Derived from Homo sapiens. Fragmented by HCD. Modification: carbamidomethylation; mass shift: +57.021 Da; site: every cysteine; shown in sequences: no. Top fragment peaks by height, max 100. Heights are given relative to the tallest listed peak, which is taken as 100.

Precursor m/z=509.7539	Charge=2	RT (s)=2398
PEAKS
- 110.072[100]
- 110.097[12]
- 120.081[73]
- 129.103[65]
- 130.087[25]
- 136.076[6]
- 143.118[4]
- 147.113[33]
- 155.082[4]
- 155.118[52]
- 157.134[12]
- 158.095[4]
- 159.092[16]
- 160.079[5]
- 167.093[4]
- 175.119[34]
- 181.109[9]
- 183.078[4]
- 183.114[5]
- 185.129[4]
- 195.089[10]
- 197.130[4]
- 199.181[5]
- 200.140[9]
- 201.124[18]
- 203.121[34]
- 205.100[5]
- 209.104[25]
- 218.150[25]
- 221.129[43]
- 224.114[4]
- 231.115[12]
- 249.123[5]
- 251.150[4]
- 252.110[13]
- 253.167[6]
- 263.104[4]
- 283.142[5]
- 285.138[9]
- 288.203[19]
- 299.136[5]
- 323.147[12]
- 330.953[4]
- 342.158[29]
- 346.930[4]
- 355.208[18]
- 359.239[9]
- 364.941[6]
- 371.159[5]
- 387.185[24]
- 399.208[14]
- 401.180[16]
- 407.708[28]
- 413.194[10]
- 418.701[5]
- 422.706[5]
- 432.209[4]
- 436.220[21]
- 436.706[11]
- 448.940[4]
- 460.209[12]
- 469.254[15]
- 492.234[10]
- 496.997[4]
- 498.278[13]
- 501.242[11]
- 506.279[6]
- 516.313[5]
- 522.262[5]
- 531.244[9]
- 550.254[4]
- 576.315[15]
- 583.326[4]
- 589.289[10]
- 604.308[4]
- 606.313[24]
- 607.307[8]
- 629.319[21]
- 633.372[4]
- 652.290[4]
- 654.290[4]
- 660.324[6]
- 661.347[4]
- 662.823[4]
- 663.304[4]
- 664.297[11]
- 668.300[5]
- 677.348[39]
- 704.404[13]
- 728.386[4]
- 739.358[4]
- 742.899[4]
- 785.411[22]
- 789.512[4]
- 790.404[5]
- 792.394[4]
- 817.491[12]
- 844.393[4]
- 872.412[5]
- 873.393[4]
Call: FGHAHNHAK, very strong
Molecular formula: C45H63N17O11
Precursor mass error: +3.9 ppm
Matched intensity: 52%
Backbone bonds with an ion: 8 of 8
Protein match: Armadillo repeat-containing protein 6 (ARMC6, Q6NXE6)
Organism: Homo sapiens
Order not shown by the fragments: none
Peak assignments: 147.113 (y1); 218.150 (y2); 355.208 (y3); 469.254 (y4); 606.313 (y5); 677.348 (y6); 407.708 (y7++); 436.220 (y8++); 205.100 (b2); 342.158 (b3); 413.194 (b4); 550.254 (b5); 664.297 (b6); 401.180 (b7++); 129.103 (y1-H2O); 130.087 (y1-NH3); 200.140 (y2-H2O); 201.124 (y2-NH3); 589.289 (y5-NH3); 660.324 (y6-NH3); 522.262 (a5); 501.242 (prec-NH3++); 167.093 (int GH-CO); 181.109 (int HA-CO); 195.089 (int GH); 209.104 (int HA); 224.114 (int HN-CO); 252.110 (int HN); 323.147 (int AHN); 460.209 (int HAHN); 110.072 (imm H); 120.081 (imm F)